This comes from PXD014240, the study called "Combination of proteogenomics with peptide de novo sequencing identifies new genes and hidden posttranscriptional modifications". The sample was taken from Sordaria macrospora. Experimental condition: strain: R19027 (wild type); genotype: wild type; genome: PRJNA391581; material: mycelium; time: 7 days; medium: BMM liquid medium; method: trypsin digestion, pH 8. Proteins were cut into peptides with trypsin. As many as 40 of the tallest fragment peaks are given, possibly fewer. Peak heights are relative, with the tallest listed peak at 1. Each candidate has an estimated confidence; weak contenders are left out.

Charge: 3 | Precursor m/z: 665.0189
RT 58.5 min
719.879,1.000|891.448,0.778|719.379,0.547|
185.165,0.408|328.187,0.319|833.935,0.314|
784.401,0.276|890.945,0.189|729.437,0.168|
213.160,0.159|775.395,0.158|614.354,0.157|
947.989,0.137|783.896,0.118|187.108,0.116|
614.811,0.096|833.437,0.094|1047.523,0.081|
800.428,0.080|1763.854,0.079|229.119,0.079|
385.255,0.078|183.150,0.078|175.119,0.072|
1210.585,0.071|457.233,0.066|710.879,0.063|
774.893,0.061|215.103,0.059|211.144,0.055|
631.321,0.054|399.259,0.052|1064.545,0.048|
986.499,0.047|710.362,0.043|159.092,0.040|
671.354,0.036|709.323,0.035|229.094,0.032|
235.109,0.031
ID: VLDVEPLYGYDSTRPLR
Conf.: 99%
Other candidates: none in contention
Modifications: none
Chemical formula: C90H141N23O28
Monoisotopic mass: 1992.0316 Da
Intensity explained: 48%
Cleavages seen: 8 of 16
From protein: TBP-associated factor 6 (SMACR_05148, A0A8S8ZQZ1)
Residues: 72-88
Measured neutral mass: 1992.035 Da
Stretches of unproven order: V1-L2, P6-Y8, G9-D11, S12-R14, P15-L16
Interpreted peaks: 175.119 [y1], 183.150 [int(PL-CO)], 185.165 [a2], 187.108 [int(DV-CO)], 211.144 [int(PL)], 213.160 [b2], 215.103 [int(DV)], 229.119 [int(LD)], 328.187 [b3], 385.255 [y3], 709.323 [int(PLYGYD)], 719.379 [y12^2], 729.437 [y6], 774.893 [y13-H2O^2], 775.395 [y13-NH3^2], 783.896 [y13^2], 833.437 [y14^2], 890.945 [y15^2], 1047.523 [y9-NH3], 1064.545 [y9], 1210.585 [y10-NH3], 1763.854 [y15-NH3]